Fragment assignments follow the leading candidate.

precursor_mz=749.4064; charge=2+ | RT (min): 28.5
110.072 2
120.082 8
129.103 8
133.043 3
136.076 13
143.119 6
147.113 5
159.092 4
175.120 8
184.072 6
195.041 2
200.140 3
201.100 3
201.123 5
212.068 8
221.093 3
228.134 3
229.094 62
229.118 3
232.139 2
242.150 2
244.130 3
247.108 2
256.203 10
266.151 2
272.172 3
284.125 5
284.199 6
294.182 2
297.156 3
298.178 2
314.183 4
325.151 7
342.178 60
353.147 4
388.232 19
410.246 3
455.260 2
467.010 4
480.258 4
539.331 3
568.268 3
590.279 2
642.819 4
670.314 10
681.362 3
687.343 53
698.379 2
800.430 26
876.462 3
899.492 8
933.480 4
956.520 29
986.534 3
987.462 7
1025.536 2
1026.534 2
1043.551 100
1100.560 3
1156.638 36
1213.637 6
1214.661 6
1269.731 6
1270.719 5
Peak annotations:
175.120: y1
232.139: y2
687.343: y6
800.430: y7
899.492: y8
956.520: y9
1043.551: y10
1156.638: y11
1269.731: y12
229.094: b2
342.178: b3
455.260: b4
698.379: b7
670.314: y6-NH3
1025.536: y10-H2O
1026.534: y10-NH3
212.068: b2-NH3
325.151: b3-NH3
681.362: b7-NH3
201.100: a2
314.183: a3
200.140: internal NL-CO
201.123: internal IS
228.134: internal NL
244.130: internal SGV
298.178: internal IPS
Peptide: NNLISGVIPSD[Carbamidomethyl]VGR
Est. probability: 45%
Other contenders: -
Neutral mass: 1496.798 Da

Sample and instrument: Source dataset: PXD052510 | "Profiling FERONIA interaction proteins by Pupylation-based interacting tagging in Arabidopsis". Sampled organism(s): Arabidopsis thaliana. Anti-FLAG immunoprecipitation of pupylated proteins, SDS-PAGE, in-gel trypsin digestion, C18 tip cleanup; Easy-nLC 1200 C18 42-min gradient, Orbitrap Fusion Lumos DDA, label-free quantification in Proteome Discoverer 2.2. The protease here was trypsin. Acquisition: HCD on Orbitrap Fusion Lumos.